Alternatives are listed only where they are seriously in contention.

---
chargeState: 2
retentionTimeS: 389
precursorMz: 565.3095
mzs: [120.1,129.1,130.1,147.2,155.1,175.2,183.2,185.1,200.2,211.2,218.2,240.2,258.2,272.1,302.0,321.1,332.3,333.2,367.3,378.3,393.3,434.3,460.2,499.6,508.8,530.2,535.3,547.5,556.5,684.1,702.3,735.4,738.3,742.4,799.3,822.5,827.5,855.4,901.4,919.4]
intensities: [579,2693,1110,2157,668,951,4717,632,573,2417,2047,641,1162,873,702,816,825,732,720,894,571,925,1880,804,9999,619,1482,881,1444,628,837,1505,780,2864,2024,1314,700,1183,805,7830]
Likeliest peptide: LPPSSITTDAK (almost certain)
Mods: none | Elemental formula: C49H84N12O18 | Intensity explained: 65% | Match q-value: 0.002 | Neutral mass: 1128.604 Da
Annotated peaks: 129.1 = y1-H2O; 147.2 = y1; 183.2 = a2; 200.2 = y2-H2O; 211.2 = b2; 218.2 = y2; 333.2 = y3; 367.3 = a4; 434.3 = y4; 460.2 = y9^2+; 508.8 = y10^2+; 535.3 = y5; 556.5 = parent-H2O^2+; 735.4 = y7; 822.5 = y8; 919.4 = y9

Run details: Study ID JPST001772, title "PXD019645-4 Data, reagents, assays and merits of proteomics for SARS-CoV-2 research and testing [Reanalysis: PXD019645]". Spectral libraries for DIA and PRM assays of viral proteins were also generated. Cleavage enzyme: trypsin. Measurements were performed with Orbitrap Fusion Lumos as the instrument. Fragments were measured at unit resolution, so match them within 0.5 m/z.